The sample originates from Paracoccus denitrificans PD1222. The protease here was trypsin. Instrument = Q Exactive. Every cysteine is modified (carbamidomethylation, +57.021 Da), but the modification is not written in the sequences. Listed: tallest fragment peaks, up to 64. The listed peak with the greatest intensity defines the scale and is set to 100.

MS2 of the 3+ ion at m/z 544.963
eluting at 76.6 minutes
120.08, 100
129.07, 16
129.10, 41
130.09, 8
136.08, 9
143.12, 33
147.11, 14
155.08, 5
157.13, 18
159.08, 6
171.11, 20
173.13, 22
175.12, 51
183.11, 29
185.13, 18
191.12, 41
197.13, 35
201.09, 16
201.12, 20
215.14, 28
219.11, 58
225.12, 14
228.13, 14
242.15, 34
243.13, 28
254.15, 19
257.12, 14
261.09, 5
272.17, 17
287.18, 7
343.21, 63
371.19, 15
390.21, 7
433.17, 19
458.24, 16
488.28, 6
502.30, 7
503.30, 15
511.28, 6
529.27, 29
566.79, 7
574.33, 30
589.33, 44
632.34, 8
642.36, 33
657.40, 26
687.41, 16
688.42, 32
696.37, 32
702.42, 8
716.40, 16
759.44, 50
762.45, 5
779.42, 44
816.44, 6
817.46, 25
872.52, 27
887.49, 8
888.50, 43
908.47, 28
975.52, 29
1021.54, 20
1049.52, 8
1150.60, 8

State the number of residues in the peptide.
16 residues in total.

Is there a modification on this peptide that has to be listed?
Nope.

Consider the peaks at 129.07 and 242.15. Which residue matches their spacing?
The gap comes to 113.08. The residue that fits is leucine or isoleucine (L/I), residue mass 113.08.

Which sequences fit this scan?
AGIGALELEHLADAPR
Chance of being right: 99%
Competing matches: none found

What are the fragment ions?
175.12 = y(1) +R, 272.17 = y(2) +P, 343.21 = y(3) +A, 458.24 = y(4) +D, 529.27 = y(5) +A, 642.36 = y(6) +L, 779.42 = y(7) +H, 390.21 = y(7) 2+, 908.47 = y(8) +E, 1021.54 = y(9) +L, 511.28 = y(9) 2+, 1150.60 = y(10) +E, 632.34 = y(11) 2+ +L, 696.37 = y(13) 2+ +GA, 129.07 = b(2) +AG, 242.15 = b(3) +I, 566.79 = y(10)-H2O 2+, 228.13 = internal GIG, 371.19 = internal GALE

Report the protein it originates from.
Riboflavin biosynthesis protein RibD (Pden_1561, A1B2B7), residues 290 to 305.